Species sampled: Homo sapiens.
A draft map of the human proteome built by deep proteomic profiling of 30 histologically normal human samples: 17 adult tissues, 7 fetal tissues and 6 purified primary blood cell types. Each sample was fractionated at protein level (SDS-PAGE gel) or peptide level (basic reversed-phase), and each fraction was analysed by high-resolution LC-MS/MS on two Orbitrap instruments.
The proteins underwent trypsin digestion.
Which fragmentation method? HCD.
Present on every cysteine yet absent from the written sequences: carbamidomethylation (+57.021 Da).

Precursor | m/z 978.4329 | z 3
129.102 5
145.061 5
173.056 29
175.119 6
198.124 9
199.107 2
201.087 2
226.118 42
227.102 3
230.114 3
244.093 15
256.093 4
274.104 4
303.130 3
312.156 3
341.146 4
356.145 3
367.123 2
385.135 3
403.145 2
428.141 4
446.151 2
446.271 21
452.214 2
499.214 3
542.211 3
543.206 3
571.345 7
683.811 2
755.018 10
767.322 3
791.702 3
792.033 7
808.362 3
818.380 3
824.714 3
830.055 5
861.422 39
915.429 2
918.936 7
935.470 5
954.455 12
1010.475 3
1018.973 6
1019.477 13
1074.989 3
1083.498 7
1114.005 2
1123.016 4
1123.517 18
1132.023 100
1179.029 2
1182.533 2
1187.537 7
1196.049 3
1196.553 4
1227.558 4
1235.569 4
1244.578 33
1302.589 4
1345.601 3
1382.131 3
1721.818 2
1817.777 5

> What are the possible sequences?
[Carbamyl]-EASDPQPEEADGGLKSWRESCDSALR, 99%

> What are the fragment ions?
175.119: y1
446.271: y4
808.362: y7
683.811: y11²⁺
861.422: y15²⁺
918.936: y16²⁺
954.455: y17²⁺
1018.973: y18²⁺
1083.498: y19²⁺
1132.023: y20²⁺
1196.049: y21²⁺
1244.578: y22²⁺
1345.601: y24²⁺
173.056: b1
244.093: b2
446.151: b4
543.206: b5
1074.989: y19-NH3²⁺
1123.016: y20-H2O²⁺
1123.517: y20-NH3²⁺
1187.537: y21-NH3²⁺
1235.569: y22-H2O²⁺
428.141: b4-H2O
145.061: a1
303.130: a3
198.124: internal-PQ-CO
199.107: internal-PE-CO
201.087: internal-EA
226.118: internal-PQ
227.102: internal-PE
256.093: internal-ASD-H2O
274.104: internal-ASD
341.146: internal-DPQ
356.145: internal-PEE
452.214: internal-PQPE
542.211: internal-PEEAD
1019.477: y18²⁺ isotope
1196.553: y21²⁺ isotope

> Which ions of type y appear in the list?
y1, y4, y7, y11, y15, y16, y17, y18, y19, y20, y21, y22 and y24.

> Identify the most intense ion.
That's y20²⁺ at m/z 1132.023, in other words the last 20 residues (PEEADGGLKSWRESCDSALR), charge 2+.

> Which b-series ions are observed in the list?
b1, b2, b4 and b5.